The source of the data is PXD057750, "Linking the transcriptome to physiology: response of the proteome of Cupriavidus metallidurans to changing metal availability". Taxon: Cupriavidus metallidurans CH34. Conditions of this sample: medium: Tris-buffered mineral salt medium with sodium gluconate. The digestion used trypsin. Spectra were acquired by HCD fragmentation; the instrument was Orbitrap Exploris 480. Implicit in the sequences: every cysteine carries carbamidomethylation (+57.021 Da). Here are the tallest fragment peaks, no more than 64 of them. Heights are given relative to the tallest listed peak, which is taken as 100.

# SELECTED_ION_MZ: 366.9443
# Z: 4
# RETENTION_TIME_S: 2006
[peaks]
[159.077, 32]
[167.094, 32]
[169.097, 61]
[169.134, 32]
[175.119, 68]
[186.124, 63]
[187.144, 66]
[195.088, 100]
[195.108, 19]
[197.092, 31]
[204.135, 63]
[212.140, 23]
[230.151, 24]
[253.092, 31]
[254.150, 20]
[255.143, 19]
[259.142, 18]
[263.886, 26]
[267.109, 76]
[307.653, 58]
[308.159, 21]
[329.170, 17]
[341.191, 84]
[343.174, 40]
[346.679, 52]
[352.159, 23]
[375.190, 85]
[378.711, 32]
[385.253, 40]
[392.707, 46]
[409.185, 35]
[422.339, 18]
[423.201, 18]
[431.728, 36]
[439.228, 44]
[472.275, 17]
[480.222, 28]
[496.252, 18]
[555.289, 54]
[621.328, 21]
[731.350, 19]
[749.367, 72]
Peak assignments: 175.12 = y1, 439.23 = y3, 307.65 = b5++, 343.17 = b6++, 392.71 = b7++, 259.14 = y2-NH3
Possible peptides:
- RRGDEAVLEYTR (90%)
PTMs: none; Theoretical neutral mass: 1463.7481 Da; Matched intensity: 16%; Cleavages seen: 5 of 11; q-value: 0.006; Source protein: Histidinol dehydrogenase (hisD, Q1LIA6); Location: 52-63; Measured neutral mass: 1463.748 Da